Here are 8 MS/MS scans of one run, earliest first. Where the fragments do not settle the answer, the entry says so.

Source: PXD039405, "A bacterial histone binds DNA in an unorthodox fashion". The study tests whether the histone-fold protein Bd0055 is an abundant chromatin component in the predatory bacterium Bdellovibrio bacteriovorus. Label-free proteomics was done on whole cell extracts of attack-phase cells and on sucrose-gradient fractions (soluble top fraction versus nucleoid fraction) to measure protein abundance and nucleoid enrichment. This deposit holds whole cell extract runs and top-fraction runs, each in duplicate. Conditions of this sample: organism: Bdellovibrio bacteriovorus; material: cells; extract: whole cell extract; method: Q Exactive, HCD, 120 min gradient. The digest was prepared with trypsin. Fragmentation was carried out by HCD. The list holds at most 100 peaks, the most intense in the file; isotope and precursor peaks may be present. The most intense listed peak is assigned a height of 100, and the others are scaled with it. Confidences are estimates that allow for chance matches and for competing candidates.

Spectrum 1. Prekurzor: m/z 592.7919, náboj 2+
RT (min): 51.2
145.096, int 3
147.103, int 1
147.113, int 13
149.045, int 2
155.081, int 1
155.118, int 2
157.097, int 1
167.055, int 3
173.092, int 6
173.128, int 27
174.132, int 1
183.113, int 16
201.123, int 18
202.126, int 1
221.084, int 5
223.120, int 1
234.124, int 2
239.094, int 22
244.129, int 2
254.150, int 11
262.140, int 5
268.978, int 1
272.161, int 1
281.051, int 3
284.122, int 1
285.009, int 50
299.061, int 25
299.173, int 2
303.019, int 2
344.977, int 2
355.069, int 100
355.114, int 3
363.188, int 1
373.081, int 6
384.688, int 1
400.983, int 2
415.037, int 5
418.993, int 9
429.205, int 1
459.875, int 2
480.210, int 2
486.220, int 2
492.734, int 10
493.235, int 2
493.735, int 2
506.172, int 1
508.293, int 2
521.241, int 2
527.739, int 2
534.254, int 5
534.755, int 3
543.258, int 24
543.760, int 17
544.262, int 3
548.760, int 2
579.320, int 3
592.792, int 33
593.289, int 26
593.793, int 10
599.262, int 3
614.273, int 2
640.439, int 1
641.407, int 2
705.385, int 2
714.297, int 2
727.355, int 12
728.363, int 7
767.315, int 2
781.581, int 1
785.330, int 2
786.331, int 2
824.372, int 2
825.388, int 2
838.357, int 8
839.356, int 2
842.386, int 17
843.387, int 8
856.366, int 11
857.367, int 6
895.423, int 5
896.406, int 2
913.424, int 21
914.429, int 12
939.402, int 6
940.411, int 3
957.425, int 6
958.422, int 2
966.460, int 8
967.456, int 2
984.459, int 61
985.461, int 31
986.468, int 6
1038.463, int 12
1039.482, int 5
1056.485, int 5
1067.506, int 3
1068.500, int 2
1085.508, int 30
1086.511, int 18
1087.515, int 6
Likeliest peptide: VTAADIQTTDK plus a sodium ion in place of a proton (+21.982 Da), site not determined
Conf.: high, 90%
Source protein: DNA-directed RNA polymerase subunit alpha (rpoA, Q6MJ36) | Measured neutral mass: 1183.569 Da
Peak labels: 145.096 internal TA-28, 147.113 y1, 155.081 internal TA-18, 173.092 internal TA, 173.128 a2, 174.132 a2 isotope, 183.113 b2-18, 201.123 b2, 202.126 b2 isotope, 244.129 internal TAA, 254.150 b3-18, 272.161 b3, 284.122 y2, 486.220 y4, 492.734 y9^2+, 493.235 y9^2+ isotope, 493.735 y9^2+ 2nd isotope, 534.254 y10-18^2+, 534.755 y10-18^2+ isotope, 543.258 y10^2+, 543.760 y10^2+ isotope, 544.262 y10^2+ 2nd isotope, 592.792 prec^2+, 593.289 prec^2+ isotope, 593.793 prec^2+ 2nd isotope, 614.273 y5, 727.355 y6, 728.363 y6 isotope, 824.372 y7-18, 842.386 y7, 843.387 y7 isotope, 896.406 y8-17, 913.424 y8, 914.429 y8 isotope, 984.459 y9, 985.461 y9 isotope, 986.468 y9 2nd isotope, 1038.463 b10, 1067.506 y10-18, 1068.500 y10-18 isotope, 1085.508 y10, 1086.511 y10 isotope, 1087.515 y10 2nd isotope

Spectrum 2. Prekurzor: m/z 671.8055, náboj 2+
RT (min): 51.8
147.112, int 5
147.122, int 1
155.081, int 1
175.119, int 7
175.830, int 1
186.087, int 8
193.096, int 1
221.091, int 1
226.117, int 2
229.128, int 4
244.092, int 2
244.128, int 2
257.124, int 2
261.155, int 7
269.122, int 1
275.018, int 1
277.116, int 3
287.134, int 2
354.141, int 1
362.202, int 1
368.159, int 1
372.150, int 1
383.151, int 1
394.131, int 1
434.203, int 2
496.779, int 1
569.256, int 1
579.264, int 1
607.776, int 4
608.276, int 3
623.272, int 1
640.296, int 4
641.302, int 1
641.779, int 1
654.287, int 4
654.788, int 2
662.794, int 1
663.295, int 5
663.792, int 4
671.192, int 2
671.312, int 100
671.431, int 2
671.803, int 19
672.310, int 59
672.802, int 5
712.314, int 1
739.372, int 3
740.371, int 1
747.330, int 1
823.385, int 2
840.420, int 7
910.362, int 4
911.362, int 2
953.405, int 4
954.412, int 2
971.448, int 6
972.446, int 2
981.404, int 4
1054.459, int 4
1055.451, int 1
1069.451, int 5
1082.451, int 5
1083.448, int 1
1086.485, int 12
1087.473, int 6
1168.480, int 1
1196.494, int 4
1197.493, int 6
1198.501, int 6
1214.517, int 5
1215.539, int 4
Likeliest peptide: no reliable match
Measured neutral mass: 1341.596 Da

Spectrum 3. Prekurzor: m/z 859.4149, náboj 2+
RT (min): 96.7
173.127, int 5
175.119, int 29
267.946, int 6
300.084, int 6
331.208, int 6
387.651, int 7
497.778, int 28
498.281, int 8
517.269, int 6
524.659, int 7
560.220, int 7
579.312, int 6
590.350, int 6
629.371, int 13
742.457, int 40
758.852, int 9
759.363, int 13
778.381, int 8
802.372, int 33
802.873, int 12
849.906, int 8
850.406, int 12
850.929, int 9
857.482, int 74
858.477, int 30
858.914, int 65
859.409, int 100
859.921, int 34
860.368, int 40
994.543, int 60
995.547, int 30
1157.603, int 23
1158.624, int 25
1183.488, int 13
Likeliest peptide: LSDDEYHDLQNVIR selected as M+1
Conf.: very high, 99%
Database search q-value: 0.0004 | Source protein: Hit family hydrolase (hit, Q6MP02) | Measured neutral mass: 1716.815 Da (M+1 peak)
Peak labels: 173.127 a2, 175.119 y1, 497.778 y8^2+, 498.281 y8^2+ isotope, 560.220 b5, 579.312 y9^2+, 629.371 y5, 742.457 y6, 758.852 y12^2+, 802.372 y13^2+, 802.873 y13^2+ isotope, 849.906 prec-18^2+, 850.406 prec-17^2+, 857.482 y7, 858.914 prec^2+, 859.409 prec^2+ isotope, 994.543 y8, 995.547 y8 isotope, 1157.603 y9

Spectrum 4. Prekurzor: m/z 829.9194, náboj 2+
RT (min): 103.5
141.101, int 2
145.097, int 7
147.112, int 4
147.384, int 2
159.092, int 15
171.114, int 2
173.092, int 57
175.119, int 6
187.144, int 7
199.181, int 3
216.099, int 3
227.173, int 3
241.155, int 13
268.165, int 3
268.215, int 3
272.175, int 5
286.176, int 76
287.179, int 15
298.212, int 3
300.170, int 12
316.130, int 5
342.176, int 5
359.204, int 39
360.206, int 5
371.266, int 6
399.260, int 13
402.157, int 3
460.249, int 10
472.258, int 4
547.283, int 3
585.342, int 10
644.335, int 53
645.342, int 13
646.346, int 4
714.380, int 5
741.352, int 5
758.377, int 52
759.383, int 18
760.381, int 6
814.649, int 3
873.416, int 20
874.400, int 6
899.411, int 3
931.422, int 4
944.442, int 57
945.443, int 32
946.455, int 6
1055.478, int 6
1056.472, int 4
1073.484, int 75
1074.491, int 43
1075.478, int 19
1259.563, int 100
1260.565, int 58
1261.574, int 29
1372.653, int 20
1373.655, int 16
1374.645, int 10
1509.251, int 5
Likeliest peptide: TALLWEADNPSTPSR selected as M+1
Conf.: high, 90%
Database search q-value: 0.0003 | Source protein: Acetyl-coenzyme A synthetase (acsA, Q6MNF1) | Measured neutral mass: 1657.824 Da (M+1 peak)
Peak labels: 145.097 a2, 159.092 W immonium, 173.092 b2, 175.119 y1, 199.181 internal LL-28, 227.173 internal LL, 268.165 b3-18, 272.175 internal LW-28, 286.176 b3, 287.179 b3 isotope, 298.212 internal ALL, 300.170 internal LW, 316.130 internal WE, 342.176 y3-17, 359.204 y3, 360.206 y3 isotope, 371.266 a4, 399.260 b4, 460.249 y4, 547.283 y5, 585.342 b5, 644.335 y6, 645.342 y6 isotope, 646.346 y6 2nd isotope, 714.380 b6, 741.352 y7-17, 758.377 y7, 759.383 y7 isotope, 760.381 y7 2nd isotope, 944.442 y9, 945.443 y9 isotope, 946.455 y9 2nd isotope, 1055.478 y10-18, 1073.484 y10, 1074.491 y10 isotope, 1259.563 y11, 1260.565 y11 isotope, 1261.574 y11 2nd isotope, 1372.653 y12, 1373.655 y12 isotope

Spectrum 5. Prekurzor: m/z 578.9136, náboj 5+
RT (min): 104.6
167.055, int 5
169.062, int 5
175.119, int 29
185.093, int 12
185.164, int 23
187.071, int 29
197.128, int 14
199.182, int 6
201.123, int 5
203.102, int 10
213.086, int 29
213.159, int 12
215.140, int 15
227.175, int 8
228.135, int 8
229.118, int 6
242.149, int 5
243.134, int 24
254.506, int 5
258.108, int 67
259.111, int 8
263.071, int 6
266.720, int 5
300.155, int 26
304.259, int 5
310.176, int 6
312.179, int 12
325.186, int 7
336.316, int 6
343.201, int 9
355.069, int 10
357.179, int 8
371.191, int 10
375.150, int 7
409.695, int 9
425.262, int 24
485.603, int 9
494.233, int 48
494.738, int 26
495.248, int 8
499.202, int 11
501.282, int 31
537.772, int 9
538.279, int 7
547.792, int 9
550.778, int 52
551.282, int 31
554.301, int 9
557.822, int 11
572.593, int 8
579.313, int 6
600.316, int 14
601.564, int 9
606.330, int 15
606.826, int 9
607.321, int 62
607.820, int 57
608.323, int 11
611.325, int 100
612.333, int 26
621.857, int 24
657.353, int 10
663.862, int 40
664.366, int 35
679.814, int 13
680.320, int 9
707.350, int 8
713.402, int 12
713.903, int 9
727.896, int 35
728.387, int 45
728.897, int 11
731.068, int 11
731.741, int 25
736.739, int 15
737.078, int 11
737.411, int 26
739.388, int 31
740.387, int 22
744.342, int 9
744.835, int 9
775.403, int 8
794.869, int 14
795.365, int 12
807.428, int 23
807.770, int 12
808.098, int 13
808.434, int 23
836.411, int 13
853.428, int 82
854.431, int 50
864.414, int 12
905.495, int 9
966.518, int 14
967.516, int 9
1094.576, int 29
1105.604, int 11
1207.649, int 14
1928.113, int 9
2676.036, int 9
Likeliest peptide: AGEIVPDPTRPGHEILLQLNQGEIHR selected as M+1
Conf.: very high, 99%
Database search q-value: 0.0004 | Source protein: LPS export ABC transporter permease LptF (B9G79_06915, A0A1Z3N759) | Measured neutral mass: 2889.532 Da (M+1 peak)
Peak labels: 175.119 y1, 258.108 b3, 259.111 b3 isotope, 300.155 internal GEI, 312.179 y2, 371.191 b4, 425.262 y3, 547.792 y9^2+, 554.301 y4, 611.325 y5, 612.333 y5 isotope, 736.739 y19^3+, 737.078 y19^3+ isotope, 737.411 y19^3+ 2nd isotope, 739.388 y6, 740.387 y6 isotope, 807.428 y21^3+, 836.411 y7-17, 853.428 y7, 854.431 y7 isotope, 966.518 y8, 967.516 y8 isotope, 1094.576 y9, 1207.649 y10

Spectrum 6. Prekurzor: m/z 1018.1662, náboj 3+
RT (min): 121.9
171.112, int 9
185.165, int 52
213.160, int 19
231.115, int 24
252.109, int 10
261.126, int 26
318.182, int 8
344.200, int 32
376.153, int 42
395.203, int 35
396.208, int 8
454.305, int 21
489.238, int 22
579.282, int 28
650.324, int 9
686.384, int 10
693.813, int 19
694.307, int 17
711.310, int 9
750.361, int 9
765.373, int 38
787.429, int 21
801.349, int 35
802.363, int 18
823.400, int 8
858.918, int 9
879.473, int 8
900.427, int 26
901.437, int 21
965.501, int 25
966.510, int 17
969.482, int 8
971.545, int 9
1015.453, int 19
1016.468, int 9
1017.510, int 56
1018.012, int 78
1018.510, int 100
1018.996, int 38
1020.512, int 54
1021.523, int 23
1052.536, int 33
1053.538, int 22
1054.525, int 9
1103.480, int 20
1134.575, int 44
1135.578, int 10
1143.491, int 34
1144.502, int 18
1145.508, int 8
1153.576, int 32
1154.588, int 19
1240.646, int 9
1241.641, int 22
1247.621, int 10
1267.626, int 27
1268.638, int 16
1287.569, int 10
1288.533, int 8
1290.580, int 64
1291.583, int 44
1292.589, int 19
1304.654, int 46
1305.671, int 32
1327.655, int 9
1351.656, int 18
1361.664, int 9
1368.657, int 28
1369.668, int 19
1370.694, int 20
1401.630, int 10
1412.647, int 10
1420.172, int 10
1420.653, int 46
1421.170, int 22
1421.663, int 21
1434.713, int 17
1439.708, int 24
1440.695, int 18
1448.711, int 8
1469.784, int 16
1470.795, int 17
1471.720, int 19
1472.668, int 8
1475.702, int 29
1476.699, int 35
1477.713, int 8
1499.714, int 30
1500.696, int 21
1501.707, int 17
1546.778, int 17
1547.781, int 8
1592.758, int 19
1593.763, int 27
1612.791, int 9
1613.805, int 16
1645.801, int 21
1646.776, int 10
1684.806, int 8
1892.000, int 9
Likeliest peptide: VIGEC[+57.0215]AGQ[+0.9840]MRPDAIIATNTSSLSVTEMAK selected as M+1
Conf.: high, 90%
Source protein: enoyl-CoA hydratase (B9G79_09875, A0A1Z3N8R3) | Measured neutral mass: 3051.477 Da (M+1 peak)
Peak labels: 185.165 a2, 213.160 b2, 579.282 y5, 693.813 b13^2+, 750.361 b14^2+, 765.373 y7, 965.501 y9, 966.510 y9 isotope, 1052.536 y10, 1053.538 y10 isotope, 1103.480 b10, 1153.576 y11, 1154.588 y11 isotope, 1267.626 y12, 1268.638 y12 isotope, 1351.656 y13-17, 1368.657 y13, 1369.668 y13 isotope, 1420.172 y27^2+, 1439.708 y14, 1476.699 y28^2+, 1499.714 b14, 1612.791 b15, 1613.805 b15 isotope

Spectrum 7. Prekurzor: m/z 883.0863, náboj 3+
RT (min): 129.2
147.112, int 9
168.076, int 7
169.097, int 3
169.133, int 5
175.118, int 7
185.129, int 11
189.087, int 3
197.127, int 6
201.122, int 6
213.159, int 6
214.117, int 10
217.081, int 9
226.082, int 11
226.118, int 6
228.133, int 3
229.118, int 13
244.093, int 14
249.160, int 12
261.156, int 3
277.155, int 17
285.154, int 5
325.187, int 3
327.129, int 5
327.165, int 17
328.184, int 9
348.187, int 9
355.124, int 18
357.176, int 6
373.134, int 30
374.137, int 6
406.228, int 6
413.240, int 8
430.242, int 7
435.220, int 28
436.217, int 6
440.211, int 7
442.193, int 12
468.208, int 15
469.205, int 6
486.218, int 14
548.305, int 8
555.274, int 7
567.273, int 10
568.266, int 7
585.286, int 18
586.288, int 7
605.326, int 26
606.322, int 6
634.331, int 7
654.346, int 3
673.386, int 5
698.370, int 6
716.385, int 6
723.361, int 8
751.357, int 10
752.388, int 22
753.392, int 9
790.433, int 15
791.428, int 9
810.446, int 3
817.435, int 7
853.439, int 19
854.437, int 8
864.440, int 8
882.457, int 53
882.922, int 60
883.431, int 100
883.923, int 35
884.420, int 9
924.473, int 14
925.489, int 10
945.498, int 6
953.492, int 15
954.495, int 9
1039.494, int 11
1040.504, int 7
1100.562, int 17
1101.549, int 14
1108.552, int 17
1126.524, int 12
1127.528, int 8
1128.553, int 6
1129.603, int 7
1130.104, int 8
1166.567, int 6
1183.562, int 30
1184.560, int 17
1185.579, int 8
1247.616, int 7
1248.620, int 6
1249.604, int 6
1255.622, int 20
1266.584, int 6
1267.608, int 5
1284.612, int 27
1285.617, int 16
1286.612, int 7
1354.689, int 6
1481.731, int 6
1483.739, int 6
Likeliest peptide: ENEIVIGEYDSLTGSDATFGLSSNK selected as M+1
Conf.: very high, 99%
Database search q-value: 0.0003 | Measured neutral mass: 2646.237 Da (M+1 peak)
Peak labels: 147.112 y1, 201.122 internal SL, 213.159 internal IV, 226.082 b2-18, 244.093 b2, 261.156 y2, 348.187 y3, 355.124 b3-18, 357.176 internal NEI, 373.134 b3, 374.137 b3 isotope, 435.220 y4, 468.208 b4-18, 486.218 b4, 548.305 y5, 567.273 b5-18, 568.266 b5-17, 585.286 b5, 586.288 b5 isotope, 605.326 y6, 698.370 b6, 752.388 y7, 753.392 y7 isotope, 853.439 y8, 854.437 y8 isotope, 924.473 y9, 1039.494 y10, 1040.504 y10 isotope, 1126.524 y11, 1127.528 y11 isotope, 1128.553 y22-18^2+, 1183.562 y12, 1184.560 y12 isotope, 1266.584 y13-18, 1284.612 y13, 1285.617 y13 isotope, 1286.612 y13 2nd isotope

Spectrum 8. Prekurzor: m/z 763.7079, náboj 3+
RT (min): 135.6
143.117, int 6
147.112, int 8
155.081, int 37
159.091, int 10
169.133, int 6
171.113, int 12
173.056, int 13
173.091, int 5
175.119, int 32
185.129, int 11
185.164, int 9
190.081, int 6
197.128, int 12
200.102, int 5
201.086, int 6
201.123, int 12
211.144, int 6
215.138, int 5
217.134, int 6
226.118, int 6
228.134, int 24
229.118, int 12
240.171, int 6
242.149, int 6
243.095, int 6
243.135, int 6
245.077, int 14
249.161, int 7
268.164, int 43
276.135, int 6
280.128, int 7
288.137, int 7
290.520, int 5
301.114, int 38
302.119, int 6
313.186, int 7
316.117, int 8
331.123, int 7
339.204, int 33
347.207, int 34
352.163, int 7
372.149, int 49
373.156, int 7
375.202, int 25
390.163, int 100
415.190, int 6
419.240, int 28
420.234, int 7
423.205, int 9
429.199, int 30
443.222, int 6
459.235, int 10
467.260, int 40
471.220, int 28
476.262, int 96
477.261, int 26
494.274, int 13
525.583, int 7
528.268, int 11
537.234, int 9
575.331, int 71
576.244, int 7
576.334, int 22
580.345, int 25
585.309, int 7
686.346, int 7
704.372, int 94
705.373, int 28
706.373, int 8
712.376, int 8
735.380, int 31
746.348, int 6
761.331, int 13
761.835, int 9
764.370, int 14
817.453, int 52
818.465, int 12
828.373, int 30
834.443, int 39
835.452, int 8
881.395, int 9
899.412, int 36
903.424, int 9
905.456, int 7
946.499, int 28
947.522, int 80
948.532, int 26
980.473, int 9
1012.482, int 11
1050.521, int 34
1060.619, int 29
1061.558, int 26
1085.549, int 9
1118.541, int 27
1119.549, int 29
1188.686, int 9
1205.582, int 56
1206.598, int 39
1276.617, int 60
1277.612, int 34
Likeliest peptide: N[+0.9840]GQAVLDEAIASGDEIEVGPFR selected as M+1
Conf.: high, 90%
Source protein: FHA domain-containing protein (B9G79_14330, A0A1Z3NAZ7) | Measured neutral mass: 2288.102 Da (M+1 peak)
Peak labels: 143.117 internal AV-28, 155.081 internal GP, 171.113 internal AV, 173.056 b2, 173.091 internal EA-28, 175.119 y1, 185.129 internal AI, 200.102 internal QA, 201.086 internal EA, 201.123 internal LD-28, 215.138 internal EI-28, 229.118 internal LD, 243.135 internal EI, 245.077 internal DE, 301.114 b3, 302.119 b3 isotope, 331.123 internal ASGD, 372.149 b4, 373.156 b4 isotope, 419.240 y3, 429.199 internal LDEA, 443.222 a5, 459.235 y4-17, 471.220 b5, 476.262 y4, 477.261 y4 isotope, 575.331 y5, 576.334 y5 isotope, 686.346 y13-18^2+, 704.372 y6, 705.373 y6 isotope, 706.373 y6 2nd isotope, 817.453 y7, 828.373 b8, 881.395 b9-18, 899.412 b9, 946.499 y8, 1118.541 y10, 1119.549 y10 isotope, 1205.582 y11, 1276.617 y12, 1277.612 y12 isotope